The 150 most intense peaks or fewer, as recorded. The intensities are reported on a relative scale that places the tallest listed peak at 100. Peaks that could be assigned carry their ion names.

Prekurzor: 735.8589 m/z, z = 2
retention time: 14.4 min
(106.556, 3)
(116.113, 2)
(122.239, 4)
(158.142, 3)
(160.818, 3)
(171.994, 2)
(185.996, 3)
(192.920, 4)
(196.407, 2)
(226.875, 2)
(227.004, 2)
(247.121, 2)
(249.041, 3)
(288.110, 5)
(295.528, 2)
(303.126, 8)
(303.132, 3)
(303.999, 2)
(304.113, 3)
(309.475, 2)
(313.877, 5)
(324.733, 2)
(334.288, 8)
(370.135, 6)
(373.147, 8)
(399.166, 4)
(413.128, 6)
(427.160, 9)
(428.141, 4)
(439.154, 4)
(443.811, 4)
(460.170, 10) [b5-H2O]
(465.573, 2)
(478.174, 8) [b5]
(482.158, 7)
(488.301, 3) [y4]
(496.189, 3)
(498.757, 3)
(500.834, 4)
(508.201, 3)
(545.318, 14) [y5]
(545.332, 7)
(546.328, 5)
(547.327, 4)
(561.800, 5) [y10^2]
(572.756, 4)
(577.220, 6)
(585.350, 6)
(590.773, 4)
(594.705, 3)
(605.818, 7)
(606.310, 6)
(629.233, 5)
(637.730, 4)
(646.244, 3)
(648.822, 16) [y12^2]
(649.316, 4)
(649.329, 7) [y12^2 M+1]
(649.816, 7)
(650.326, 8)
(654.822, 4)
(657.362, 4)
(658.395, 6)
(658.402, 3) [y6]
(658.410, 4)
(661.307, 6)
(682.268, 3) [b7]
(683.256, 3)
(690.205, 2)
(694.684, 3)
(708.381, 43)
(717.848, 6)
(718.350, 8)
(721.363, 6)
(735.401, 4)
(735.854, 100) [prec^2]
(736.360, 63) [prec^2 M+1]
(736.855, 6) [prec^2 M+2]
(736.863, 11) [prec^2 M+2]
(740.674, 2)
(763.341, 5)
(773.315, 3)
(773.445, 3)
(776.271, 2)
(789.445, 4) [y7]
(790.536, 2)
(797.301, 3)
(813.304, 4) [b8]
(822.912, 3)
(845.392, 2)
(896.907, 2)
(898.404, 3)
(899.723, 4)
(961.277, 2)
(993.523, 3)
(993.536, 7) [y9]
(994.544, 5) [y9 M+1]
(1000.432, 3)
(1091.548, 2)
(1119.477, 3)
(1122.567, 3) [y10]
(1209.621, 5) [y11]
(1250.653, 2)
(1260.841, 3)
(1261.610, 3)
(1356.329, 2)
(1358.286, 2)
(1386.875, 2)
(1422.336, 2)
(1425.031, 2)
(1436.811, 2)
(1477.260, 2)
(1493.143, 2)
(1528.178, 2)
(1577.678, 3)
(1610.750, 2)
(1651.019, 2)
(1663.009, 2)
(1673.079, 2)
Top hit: SSSSEGFMLGQKGR (prob. 0.99)
PTMs: none
Chemical formula: C60H99N19O22S
Precursor error: +6.8 ppm
Matched intensity: 40%
Cleavages seen: 8 of 13
Measured neutral mass: 1469.703 Da

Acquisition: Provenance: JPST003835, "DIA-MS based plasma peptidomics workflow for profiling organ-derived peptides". Organism: Mus musculus. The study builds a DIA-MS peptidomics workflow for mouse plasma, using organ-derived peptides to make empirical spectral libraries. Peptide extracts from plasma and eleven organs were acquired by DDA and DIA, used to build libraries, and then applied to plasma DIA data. Sample details: material: muscle; extract: endogenous peptide extract. The peptides under study were measured in the absence of a protease digestion step. The experiment used timsTOF HT as its mass spectrometer.